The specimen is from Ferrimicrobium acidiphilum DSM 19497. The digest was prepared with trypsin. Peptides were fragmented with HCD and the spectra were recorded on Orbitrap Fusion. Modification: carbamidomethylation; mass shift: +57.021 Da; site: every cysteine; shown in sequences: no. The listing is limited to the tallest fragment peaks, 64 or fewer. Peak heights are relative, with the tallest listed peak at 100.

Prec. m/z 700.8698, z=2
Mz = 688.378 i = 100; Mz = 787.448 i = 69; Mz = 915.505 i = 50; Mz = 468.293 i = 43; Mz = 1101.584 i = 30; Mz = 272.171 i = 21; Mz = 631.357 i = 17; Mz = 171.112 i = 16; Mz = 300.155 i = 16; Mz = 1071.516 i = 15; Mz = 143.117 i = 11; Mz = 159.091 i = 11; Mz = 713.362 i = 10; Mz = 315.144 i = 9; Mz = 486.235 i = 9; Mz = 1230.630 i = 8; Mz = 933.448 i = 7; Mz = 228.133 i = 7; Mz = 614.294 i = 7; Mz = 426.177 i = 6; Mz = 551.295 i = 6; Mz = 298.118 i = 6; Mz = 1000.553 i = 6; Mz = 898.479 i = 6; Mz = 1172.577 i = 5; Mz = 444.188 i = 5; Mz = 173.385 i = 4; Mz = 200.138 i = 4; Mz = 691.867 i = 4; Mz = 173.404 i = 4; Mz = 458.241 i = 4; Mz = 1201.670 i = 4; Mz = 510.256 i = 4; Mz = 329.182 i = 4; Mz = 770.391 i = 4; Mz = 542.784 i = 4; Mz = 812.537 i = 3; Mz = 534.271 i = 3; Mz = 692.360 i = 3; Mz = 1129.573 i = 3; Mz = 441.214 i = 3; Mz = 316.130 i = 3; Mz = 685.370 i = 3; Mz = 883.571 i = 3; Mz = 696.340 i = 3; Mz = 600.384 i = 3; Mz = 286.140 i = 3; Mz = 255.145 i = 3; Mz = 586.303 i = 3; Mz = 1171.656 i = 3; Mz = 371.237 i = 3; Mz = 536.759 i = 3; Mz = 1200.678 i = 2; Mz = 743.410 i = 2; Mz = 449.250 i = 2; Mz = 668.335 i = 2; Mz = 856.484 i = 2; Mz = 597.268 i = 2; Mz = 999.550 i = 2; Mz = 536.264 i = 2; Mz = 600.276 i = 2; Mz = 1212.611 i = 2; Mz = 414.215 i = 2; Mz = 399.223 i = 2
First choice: GLEWQVGYPVPR [99%]
Mods: none; Precursor error: +0.2 ppm; Share of listed intensity explained: 85%; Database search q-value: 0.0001; Taxon: Ferrimicrobium acidiphilum; Neutral mass: 1399.725 Da; Order taken from the database: G1-L2, P11-R12
Peak labels:
143.117: a2
159.091: imm. W
171.112: b2
200.138: int. QV-CO
228.133: int. QV
255.145: y2-NH3
272.171: y2
298.118: int. EW-H2O
300.155: b3
315.144: int. WQ
316.130: int. EW
371.237: y3
414.215: int. WQV
426.177: int. EWQ-H2O
444.188: int. EWQ
458.241: a4
468.293: y4
486.235: b4
542.784: y9-NH3²⁺
551.295: y9²⁺
586.303: a5
597.268: b5-NH3
614.294: b5
631.357: y5
685.370: a6
688.378: y6
691.867: precursor-H2O²⁺
692.360: precursor-NH3²⁺
696.340: b6-NH3
713.362: b6
770.391: b7
787.448: y7
898.479: y8-NH3
915.505: y8
933.448: b8
1101.584: y9
1129.573: b10
1212.611: y10-H2O
1230.630: y10